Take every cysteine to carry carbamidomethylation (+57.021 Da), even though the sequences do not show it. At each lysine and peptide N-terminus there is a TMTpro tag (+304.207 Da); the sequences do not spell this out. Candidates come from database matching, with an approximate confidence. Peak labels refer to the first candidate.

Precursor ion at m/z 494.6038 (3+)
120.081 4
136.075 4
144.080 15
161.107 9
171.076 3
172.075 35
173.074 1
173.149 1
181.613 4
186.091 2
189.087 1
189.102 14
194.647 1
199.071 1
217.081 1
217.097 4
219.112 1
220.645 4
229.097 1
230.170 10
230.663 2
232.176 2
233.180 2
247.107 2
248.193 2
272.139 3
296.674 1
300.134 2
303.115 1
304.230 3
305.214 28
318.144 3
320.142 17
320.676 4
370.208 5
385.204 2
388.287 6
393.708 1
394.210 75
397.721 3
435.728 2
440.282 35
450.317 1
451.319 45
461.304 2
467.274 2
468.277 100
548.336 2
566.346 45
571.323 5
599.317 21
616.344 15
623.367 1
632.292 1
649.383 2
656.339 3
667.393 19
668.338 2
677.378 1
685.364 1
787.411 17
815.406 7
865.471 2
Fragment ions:
* 451.319 = y1
* 566.346 = y2
* 667.393 = y3
* 468.277 = b1
* 599.317 = b2
* 668.338 = b3
* 815.406 = b4
* 548.336 = y2-H2O
* 649.383 = y3-H2O
* 865.471 = y5-H2O
* 440.282 = a1
* 571.323 = a2
* 787.411 = a4
* 189.087 = int. TD-CO
* 189.102 = int. S[Dehydrated]F-CO
* 199.071 = int. TD-H2O
* 217.081 = int. TD
* 217.097 = int. S[Dehydrated]F
* 300.134 = int. S[Dehydrated]FT-H2O
* 318.144 = int. S[Dehydrated]FT
* 120.081 = immonium F
* 136.075 = immonium Y
* 305.214 = tag ion
Top candidate: YMS[Dehydrated]FTDK 0.90
Modified residues: dehydration on S3 | Precursor error: +1.0 ppm | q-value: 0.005 | Neutral mass: 1480.790 Da

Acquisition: The analysed material came from Homo sapiens. Conditions of this sample: strain: RPE1; material: cells; tmt mix: wild type and Cdh1 mutant, barasertib and untreated. Cleavage enzyme: trypsin. Fragmentation by HCD; spectra measured on Orbitrap Eclipse.